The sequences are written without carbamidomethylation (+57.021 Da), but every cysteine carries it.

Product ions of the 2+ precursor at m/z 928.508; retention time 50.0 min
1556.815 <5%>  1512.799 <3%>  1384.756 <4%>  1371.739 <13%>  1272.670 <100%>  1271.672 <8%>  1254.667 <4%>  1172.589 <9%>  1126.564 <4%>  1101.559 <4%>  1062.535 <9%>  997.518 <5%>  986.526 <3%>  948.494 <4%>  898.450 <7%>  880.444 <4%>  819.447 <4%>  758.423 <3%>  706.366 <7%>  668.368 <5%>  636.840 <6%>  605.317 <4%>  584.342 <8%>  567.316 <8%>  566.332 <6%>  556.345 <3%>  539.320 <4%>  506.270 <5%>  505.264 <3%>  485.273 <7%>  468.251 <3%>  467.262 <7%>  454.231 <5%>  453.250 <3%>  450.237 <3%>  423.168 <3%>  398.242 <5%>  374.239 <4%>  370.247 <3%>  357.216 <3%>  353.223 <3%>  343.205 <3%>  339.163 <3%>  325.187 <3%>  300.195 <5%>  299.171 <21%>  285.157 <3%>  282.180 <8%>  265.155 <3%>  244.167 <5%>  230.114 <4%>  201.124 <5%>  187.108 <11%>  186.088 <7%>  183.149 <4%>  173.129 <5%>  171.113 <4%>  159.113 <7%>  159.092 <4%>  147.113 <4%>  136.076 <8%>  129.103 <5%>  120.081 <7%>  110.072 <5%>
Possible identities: {"SVLGQVPINELTTEVEK": "99%"}
Mods: none | Matched intensity: 68% | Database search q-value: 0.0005 | Measured neutral mass: 1855.001 Da | Cleavage: one end was not made by the enzyme
What each peak is:
m/z 147.113: y1
m/z 605.317: y5
m/z 706.366: y6
m/z 819.447: y7
m/z 948.494: y8
m/z 1062.535: y9
m/z 1272.670: y11
m/z 636.840: y11++
m/z 1371.739: y12
m/z 1556.815: y14
m/z 187.108: b2
m/z 300.195: b3
m/z 357.216: b4
m/z 485.273: b5
m/z 584.342: b6
m/z 129.103: y1-H2O
m/z 1254.667: y11-H2O
m/z 282.180: b3-H2O
m/z 467.262: b5-H2O
m/z 468.251: b5-NH3
m/z 566.332: b6-H2O
m/z 567.316: b6-NH3
m/z 159.113: a2
m/z 556.345: a6
m/z 171.113: LG internal
m/z 186.088: GQ internal
m/z 285.157: GQV internal
m/z 299.171: LGQ internal
m/z 325.187: QVP internal
m/z 398.242: VLGQ internal
m/z 454.231: PINE internal
m/z 668.368: PINELT internal

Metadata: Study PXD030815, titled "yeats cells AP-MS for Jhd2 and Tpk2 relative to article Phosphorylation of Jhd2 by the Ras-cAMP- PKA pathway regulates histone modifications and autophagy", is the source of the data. The sample is from Saccharomyces cerevisiae. Experimental condition: material: affinity-purified protein complexes from cell lysate; medium: YPD rich medium; time: grown to OD600 1.0; extract: anti-FLAG or IgG bead affinity purification, on-bead trypsin digest. The peptides result from digestion with trypsin. Run on Q Exactive HF, fragmented with HCD.